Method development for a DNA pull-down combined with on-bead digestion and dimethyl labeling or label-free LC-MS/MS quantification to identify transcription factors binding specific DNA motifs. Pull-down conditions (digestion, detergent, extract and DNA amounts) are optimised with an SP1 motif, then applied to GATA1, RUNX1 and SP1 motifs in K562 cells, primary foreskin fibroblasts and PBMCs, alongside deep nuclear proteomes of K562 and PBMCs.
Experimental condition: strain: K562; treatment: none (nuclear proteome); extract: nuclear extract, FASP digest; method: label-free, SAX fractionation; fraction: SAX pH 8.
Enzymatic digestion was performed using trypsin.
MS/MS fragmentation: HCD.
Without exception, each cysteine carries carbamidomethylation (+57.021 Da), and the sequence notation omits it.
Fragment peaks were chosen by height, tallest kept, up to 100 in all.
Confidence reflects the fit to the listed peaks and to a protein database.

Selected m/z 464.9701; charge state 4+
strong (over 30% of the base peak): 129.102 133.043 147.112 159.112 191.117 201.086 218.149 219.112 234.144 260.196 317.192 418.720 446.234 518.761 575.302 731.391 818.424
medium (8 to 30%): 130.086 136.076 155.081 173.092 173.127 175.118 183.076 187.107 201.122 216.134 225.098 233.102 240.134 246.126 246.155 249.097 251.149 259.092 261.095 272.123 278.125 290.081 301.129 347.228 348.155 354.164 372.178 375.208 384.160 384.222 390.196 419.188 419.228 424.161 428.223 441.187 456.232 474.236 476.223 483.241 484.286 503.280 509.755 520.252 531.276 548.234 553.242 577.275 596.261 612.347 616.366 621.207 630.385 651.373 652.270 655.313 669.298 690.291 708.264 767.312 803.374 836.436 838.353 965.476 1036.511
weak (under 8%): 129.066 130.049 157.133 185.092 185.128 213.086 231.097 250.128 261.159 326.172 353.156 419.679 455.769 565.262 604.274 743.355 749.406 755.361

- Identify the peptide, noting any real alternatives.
  FAEAECLAESHQHLSK [secure]

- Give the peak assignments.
  518.761  y9(2+)
129.102  y1-18
147.112  y1
818.424  y7-18
731.391  y6-18
234.144  y2
418.720  y7(2+)
219.112  b2
575.302  y10(2+)
191.117  a2
133.043  imm. C(cam)
348.155  b3
130.086  y1-17
474.236  y8-18(2+)
483.241  y8(2+)
509.755  y9-18(2+)
612.347  y5
548.234  b5
836.436  y7
375.208  y6(2+)
419.188  b4
484.286  y4
708.264  b6
216.134  y2-18
347.228  y3
1036.511  y9
272.123  int AEA
655.313  y11(2+)
965.476  y8
749.406  y6
755.361  y13(2+)
353.156  int SHQ

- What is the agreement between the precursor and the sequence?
  Taking 464.9704 as the calculated m/z, the error equals -0.5 ppm.

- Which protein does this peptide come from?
  Chromodomain-helicase-DNA-binding protein 3 (CHD3, Q12873), residues 1833 to 1848.